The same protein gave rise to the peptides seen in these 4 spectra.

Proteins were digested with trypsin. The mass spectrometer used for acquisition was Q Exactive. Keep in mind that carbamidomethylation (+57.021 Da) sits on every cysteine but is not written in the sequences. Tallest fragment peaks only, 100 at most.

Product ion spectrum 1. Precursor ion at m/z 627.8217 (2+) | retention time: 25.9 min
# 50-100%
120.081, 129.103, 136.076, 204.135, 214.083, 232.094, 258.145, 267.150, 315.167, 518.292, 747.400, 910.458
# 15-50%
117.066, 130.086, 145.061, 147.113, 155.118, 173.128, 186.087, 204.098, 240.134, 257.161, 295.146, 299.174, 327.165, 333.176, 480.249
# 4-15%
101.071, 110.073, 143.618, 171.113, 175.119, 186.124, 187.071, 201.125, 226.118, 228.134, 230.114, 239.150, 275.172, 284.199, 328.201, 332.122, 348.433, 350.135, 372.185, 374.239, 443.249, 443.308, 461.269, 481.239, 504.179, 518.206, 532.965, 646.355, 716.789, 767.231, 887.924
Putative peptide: SGSLYTQGSVQK
Match probability: 0.99
Lower-ranked matches: -
Fragment matches:
101.071: imm Q
117.066: a2
129.103: y1-H2O
130.086: y1-NH3
136.076: imm Y
145.061: b2
147.113: y1
173.128: internal SL-CO
186.087: internal QG
201.125: internal SL
204.098: a3
214.083: b3-H2O
228.134: internal VQ
230.114: internal TQ
232.094: b3
257.161: y2-H2O
258.145: y2-NH3
275.172: y2
315.167: y6-NH3++
327.165: b4-H2O
372.185: internal QGSV
374.239: y3
461.269: y4
518.292: y5
646.355: y6
747.400: y7
910.458: y8

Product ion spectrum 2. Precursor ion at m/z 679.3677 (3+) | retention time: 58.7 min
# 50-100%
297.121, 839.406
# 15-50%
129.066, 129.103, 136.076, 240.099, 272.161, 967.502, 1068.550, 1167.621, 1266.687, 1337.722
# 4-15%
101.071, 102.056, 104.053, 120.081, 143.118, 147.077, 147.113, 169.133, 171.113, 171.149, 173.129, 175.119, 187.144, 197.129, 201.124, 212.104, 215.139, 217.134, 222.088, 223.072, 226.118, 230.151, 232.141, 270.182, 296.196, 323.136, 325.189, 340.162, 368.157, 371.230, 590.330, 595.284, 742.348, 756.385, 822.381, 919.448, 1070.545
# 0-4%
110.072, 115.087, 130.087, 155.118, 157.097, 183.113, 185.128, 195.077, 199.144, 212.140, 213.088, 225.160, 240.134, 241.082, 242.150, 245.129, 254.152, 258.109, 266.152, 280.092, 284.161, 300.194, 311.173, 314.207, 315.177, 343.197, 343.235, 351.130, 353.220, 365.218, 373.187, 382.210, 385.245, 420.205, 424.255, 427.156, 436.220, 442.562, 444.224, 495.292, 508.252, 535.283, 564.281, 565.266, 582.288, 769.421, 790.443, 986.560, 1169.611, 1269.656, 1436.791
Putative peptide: EQGALTVAVVTKPFSFEGR
Match probability: 0.99
Lower-ranked matches: -
Fragment matches:
101.071: imm Q
102.056: a1
120.081: imm F
129.066: internal GA
143.118: internal VA-CO
171.113: internal VA
171.149: internal VV-CO
173.129: internal TV-CO
175.119: y1
183.113: internal TV-H2O
185.128: internal AL
187.144: internal LT-CO
197.129: internal LT-H2O
199.144: internal VV
201.124: internal TV
212.140: internal TK-H2O
215.139: internal LT
217.134: internal PF-CO
230.151: internal TK
232.141: y2
240.099: b2-H2O
241.082: b2-NH3
242.150: internal GAL
245.129: internal PF
254.152: internal TVA-H2O
258.109: b2
270.182: internal VAV
272.161: internal TVA
296.196: internal LTV-H2O
297.121: b3-H2O
300.194: internal VVT
314.207: internal LTV
343.197: internal GALT
368.157: b4-H2O
371.230: internal TVAV
385.245: internal ALTV
420.205: y7++
508.252: y4
582.288: b6-H2O
595.284: y5
742.348: y6
769.421: y14++
822.381: y7-NH3
839.406: y7
967.502: y8
1068.550: y9
1167.621: y10
1266.687: y11
1337.722: y12
1436.791: y13

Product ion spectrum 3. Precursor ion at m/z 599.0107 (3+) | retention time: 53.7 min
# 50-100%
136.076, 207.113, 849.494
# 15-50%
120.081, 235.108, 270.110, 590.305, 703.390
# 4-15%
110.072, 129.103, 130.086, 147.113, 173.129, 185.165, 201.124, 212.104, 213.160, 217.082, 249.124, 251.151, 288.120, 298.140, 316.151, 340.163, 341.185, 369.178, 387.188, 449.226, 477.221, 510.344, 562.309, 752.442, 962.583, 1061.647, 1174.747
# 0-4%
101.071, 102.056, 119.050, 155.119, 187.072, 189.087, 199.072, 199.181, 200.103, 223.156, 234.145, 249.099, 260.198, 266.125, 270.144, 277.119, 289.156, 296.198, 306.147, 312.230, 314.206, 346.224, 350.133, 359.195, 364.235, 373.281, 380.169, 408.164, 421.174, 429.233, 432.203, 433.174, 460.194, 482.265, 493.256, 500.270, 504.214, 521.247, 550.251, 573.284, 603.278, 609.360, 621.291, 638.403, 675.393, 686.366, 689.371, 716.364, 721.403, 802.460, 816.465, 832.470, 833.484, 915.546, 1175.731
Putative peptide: AYADTVIVIPNQHLLK
Match probability: 0.99
Lower-ranked matches: -
Fragment matches:
101.071: imm Q
110.072: imm H
129.103: y1-H2O
130.086: y1-NH3
136.076: imm Y
147.113: y1
173.129: internal TV-CO
185.165: internal VI-CO
187.072: internal AD
189.087: internal DT-CO
199.072: internal DT-H2O
201.124: internal TV
207.113: a2
212.104: internal PN
213.160: internal VI
217.082: internal DT
223.156: internal HL-CO
235.108: b2
251.151: internal HL
260.198: y2
266.125: internal QH
270.110: internal ADT-H2O
288.120: internal ADT
296.198: internal TVI-H2O
298.140: internal DTV-H2O
306.147: b3
312.230: internal VIV
314.206: internal TVI
316.151: internal DTV
340.163: internal PNQ
364.235: internal HLL
373.281: y3
380.169: internal NQH
387.188: internal ADTV
421.174: b4
429.233: internal DTVI
477.221: internal PNQH
493.256: internal NQHL
504.214: b5-H2O
510.344: y4
590.305: internal PNQHL
603.278: b6-H2O
621.291: b6
638.403: y5
703.390: internal PNQHLL
716.364: b7-H2O
752.442: y6
832.470: y7-NH3
849.494: y7
962.583: y8
1061.647: y9
1174.747: y10

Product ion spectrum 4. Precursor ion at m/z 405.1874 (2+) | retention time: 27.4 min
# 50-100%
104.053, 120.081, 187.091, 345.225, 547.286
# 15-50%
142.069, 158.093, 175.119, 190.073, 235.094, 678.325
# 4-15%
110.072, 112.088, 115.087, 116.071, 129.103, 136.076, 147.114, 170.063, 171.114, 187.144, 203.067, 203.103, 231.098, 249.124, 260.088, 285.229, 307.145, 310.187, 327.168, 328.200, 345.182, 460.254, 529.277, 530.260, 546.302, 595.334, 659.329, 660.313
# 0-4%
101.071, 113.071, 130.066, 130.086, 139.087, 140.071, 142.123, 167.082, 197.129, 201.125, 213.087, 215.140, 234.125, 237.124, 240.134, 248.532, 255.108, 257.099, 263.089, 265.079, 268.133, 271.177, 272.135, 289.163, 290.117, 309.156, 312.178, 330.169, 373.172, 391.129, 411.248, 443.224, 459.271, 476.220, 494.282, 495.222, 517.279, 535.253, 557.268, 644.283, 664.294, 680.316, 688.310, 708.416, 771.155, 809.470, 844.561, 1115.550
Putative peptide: MMSDGLR
Match probability: 0.99
Lower-ranked matches: -
Fragment matches:
104.053: imm M
112.088: imm R-NH3
158.093: y1-NH3
171.114: internal GL
175.119: y1
203.067: internal SD
235.094: a2
260.088: internal SDG
263.089: b2
271.177: y2-NH3
328.200: y3-NH3
345.225: y3
373.172: internal SDGL
391.129: internal MSDG
443.224: y4-NH3
460.254: y4
529.277: y5-H2O
530.260: y5-NH3
547.286: y5
660.313: y6-H2O
678.325: y6

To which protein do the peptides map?
Cell division protein FtsZ (ftsZ, A0A0B7GQU0, Treponema phagedenis).

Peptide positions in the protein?
MMSDGLR (35-41), EQGALTVAVVTKPFSFEGR (128-146), AYADTVIVIPNQHLLK (161-176), SGSLYTQGSVQK (331-342).

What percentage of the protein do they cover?
They cover 13% of the protein, 54 of its 418 residues.